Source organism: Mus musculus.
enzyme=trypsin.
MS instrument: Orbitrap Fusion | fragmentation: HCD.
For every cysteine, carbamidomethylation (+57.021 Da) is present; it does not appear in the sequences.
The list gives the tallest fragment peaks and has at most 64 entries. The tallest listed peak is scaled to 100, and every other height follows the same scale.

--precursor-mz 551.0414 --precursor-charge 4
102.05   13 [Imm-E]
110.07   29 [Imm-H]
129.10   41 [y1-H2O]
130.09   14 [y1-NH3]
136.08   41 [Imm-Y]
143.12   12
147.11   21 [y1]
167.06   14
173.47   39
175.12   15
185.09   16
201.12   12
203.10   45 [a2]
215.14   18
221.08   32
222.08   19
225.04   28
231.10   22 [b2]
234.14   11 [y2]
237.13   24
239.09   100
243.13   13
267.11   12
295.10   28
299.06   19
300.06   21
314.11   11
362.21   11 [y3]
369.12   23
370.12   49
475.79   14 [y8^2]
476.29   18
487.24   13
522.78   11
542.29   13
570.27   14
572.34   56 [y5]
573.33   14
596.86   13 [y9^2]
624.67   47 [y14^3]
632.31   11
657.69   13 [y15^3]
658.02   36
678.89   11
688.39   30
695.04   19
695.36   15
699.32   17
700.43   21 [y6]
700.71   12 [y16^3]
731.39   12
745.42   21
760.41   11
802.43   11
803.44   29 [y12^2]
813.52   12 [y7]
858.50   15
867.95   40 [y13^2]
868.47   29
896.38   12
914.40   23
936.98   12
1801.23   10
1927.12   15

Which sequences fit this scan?
TEVHESYYK(gg)HLKPLQSK
Match confidence: very strong
Not ruled out: none

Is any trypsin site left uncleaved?
No missed cleavages.

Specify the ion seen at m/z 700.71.
m/z 700.71 is labelled y16^3, which refers to the last 16 residues (EVHESYYKHLKPLQSK), charge 3+.